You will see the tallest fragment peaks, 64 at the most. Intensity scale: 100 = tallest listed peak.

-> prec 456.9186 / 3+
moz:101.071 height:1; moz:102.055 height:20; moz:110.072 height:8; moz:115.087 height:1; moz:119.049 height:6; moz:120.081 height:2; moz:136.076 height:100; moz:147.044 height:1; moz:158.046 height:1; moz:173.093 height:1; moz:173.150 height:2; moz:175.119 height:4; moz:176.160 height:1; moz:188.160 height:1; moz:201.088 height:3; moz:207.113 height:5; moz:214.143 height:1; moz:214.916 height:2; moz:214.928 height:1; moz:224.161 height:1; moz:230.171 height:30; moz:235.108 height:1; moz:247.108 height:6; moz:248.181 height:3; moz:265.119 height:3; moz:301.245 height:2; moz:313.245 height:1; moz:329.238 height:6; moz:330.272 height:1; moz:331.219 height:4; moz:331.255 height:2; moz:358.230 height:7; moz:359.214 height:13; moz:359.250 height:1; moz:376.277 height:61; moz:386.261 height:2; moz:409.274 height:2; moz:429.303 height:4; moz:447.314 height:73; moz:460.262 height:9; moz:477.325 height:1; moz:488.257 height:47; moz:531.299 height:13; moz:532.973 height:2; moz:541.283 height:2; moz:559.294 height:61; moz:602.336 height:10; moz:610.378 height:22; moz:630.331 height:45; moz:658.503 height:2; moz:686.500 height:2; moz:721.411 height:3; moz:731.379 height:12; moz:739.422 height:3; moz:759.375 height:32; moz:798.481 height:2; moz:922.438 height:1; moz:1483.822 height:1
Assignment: [TMT6plex]-EEAAEYAK[TMT6plex] - near certain
Modifications: a TMT 6/10/11-plex tag on the N-terminus and a TMT 6/10/11-plex tag on K8
Chemical formula: C55[13C]8H99N11[15N]2O20
Monoisotopic mass: 1367.7338 Da
Error: +0.1 ppm
Explained intensity: 88%
Observed mass: 1367.734 Da
Identified fragments:
mz,ion
376.277,y1
447.314,y2
224.161,y2++
610.378,y3
739.422,y4
359.214,b1
488.257,b2
559.294,b3
630.331,b4
759.375,b5
922.438,b6
359.250,y1-NH3
429.303,y2-H2O
721.411,y4-H2O
541.283,b3-H2O
331.219,a1
460.262,a2
531.299,a3
602.336,a4
731.379,a5
173.093,int(EA-CO)
201.088,int(EA)
207.113,int(YA-CO)
235.108,int(YA)
102.055,imm E
136.076,imm Y
230.171,intact tag

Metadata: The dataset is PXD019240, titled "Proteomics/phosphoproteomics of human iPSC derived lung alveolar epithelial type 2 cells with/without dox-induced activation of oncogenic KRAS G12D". Origin (species): Homo sapiens. Recorded for this sample: strain: iPSC line with NKX2-1 GFP and SFTPC tdTomato reporters; material: iPSC-derived alveolar epithelial type 2 cells; genotype: doxycycline-inducible KRAS G12D in AAVS1; extract: whole proteome; tmt mix: doxycycline vs vehicle. Proteins were proteolysed with trypsin. MS/MS acquired on Q Exactive HF-X. Note that fragments of known charge are reported as if singly charged.